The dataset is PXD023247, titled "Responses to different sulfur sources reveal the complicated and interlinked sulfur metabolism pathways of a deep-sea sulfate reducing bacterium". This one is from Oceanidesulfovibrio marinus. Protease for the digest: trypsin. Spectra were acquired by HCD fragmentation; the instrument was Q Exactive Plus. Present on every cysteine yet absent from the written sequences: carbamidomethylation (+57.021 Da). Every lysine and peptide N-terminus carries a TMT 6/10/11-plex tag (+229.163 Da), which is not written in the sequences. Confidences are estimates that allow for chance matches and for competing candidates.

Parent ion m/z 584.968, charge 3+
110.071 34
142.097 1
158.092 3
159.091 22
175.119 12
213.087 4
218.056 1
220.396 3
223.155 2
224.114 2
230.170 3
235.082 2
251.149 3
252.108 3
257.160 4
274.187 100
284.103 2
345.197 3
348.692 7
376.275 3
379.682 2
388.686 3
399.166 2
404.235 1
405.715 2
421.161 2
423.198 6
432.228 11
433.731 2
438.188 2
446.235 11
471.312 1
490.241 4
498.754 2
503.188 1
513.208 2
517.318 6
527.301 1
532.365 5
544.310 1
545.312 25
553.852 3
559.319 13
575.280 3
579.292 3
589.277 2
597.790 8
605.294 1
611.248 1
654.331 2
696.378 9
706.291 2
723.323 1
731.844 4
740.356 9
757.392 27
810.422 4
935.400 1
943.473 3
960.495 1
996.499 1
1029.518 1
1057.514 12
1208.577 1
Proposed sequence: DSIPDWNHLGDVR
Confidence in the match: near certain, 99%
Other candidates: none in contention
Formula: C74[13C]4H118N21[15N]O24; Calculated mass: 1751.8794 Da; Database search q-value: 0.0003; Precursor neutral mass: 1751.882 Da; Order not shown by the fragments: P4-D5, G10-D11
Fragment ions: 110.071 (immonium H) | 158.092 (y1-NH3) | 159.091 (immonium W) | 175.119 (y1) | 213.087 (internal-PD) | 223.155 (internal-HL-CO) | 224.114 (internal-NH-CO) | 230.170 (intact tag) | 251.149 (internal-HL) | 252.108 (internal-NH) | 257.160 (y2-NH3) | 274.187 (y2) | 345.197 (b1) | 348.692 (y6(2+)) | 399.166 (internal-PDW) | 404.235 (a2) | 405.715 (y7(2+)) | 423.198 (internal-HLGD) | 432.228 (b2) | 438.188 (internal-WNH) | 446.235 (y4) | 490.241 (y8-NH3(2+)) | 498.754 (y8(2+)) | 513.208 (internal-PDWN) | 517.318 (a3) | 527.301 (b3-H2O) | 545.312 (b3) | 559.319 (y5) | 579.292 (precursor-NH3(3+)) | 589.277 (b8-NH3(2+)) | 597.790 (b8(2+)) | 654.331 (b9(2+)) | 696.378 (y6) | 731.844 (b11-NH3(2+)) | 740.356 (b11(2+)) | 757.392 (b5) | 810.422 (y7) | 943.473 (b6) | 996.499 (y8) | 1029.518 (a7) | 1057.514 (b7) | 1208.577 (y10)